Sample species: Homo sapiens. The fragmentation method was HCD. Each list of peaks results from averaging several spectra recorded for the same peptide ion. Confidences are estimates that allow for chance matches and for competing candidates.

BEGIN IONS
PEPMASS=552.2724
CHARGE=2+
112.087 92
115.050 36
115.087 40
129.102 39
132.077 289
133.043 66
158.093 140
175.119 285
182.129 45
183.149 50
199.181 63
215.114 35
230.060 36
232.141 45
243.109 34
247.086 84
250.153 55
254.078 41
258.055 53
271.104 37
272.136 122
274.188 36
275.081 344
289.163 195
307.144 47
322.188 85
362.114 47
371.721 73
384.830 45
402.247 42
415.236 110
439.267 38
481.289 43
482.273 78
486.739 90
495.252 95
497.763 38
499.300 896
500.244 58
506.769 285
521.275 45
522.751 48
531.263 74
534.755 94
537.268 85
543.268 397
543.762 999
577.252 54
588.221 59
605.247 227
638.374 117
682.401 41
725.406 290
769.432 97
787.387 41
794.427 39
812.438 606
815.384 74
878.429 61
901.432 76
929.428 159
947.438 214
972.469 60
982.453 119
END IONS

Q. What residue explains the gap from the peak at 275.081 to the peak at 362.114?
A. The gap comes to 87.033. The residue that fits is serine (S), residue mass 87.032.

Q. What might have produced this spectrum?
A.
- NC[Carbamidomethyl]SSRPIGGR, probability 99%

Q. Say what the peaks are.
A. [(112.087, "immonium R-NH3"), (115.050, "internal GG"), (133.043, "immonium C(cam)"), (158.093, "y1-NH3"), (175.119, "y1"), (215.114, "y2-NH3"), (232.141, "y2"), (247.086, "a2"), (250.153, "y5 2+"), (258.055, "b2-NH3"), (272.136, "y3-NH3"), (275.081, "b2"), (289.163, "y3"), (362.114, "b3"), (371.721, "y7 2+"), (402.247, "y4"), (415.236, "y8 2+"), (482.273, "y5-NH3"), (486.739, "y9-NH3 2+"), (495.252, "y9 2+"), (499.300, "y5"), (543.268, "parent-H2O 2+"), (543.762, "parent-NH3 2+"), (577.252, "a5"), (588.221, "b5-NH3"), (605.247, "b5"), (638.374, "y6-NH3"), (725.406, "y7-NH3"), (787.387, "a7"), (812.438, "y8-NH3"), (815.384, "b7"), (901.432, "a9"), (929.428, "b9"), (972.469, "y9-NH3")]

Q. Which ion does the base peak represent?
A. m/z 543.762 = parent-NH3 2+; the whole peptide after loss of ammonia.

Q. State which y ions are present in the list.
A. y1, y2, y3, y4, y5, y7, y8 and y9.